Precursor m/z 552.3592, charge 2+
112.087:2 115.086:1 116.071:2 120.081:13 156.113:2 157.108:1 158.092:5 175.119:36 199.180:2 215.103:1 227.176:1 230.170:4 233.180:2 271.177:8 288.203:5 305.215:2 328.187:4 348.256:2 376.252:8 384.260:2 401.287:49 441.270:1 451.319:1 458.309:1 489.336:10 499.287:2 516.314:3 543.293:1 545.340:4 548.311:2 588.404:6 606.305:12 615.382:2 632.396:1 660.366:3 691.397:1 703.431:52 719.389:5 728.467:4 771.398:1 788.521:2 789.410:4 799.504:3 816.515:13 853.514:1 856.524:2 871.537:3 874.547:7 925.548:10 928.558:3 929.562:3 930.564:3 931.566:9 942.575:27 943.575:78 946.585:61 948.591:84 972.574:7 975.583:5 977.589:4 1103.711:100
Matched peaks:
112.087 → imm R-17
157.108 → y1-18
158.092 → y1-17
175.119 → y1
271.177 → y2-17
288.203 → y2
305.215 → whole tag
328.187 → internal LVD
348.256 → a1
376.252 → b1
384.260 → y3-17
401.287 → y3
441.270 → internal LVDI
489.336 → b2
499.287 → y4-17
516.314 → y4
588.404 → b3
615.382 → y5
703.431 → b4
728.467 → y6
788.521 → a5
816.515 → b5
1103.711 → parent
Matches:
#1 [TMTpro]-ALVDILR - confident, 99%
Chemical formula: C44[13C]7H91N11[15N]2O13
Share of listed intensity explained: 46%
Backbone bonds with an ion: 6 of 6
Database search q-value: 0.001
Observed mass: 1102.704 Da
Stretches of unproven order: none

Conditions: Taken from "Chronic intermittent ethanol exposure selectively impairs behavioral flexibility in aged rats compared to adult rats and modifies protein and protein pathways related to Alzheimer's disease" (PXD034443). Species: Rattus norvegicus. Conditions of this sample: material: hippocampus; time: young adult (8 weeks old at start); tmt mix: ethanol gavage and water gavage rats; fraction: 12. The proteins underwent trypsin digestion. The instrument was Q Exactive HF.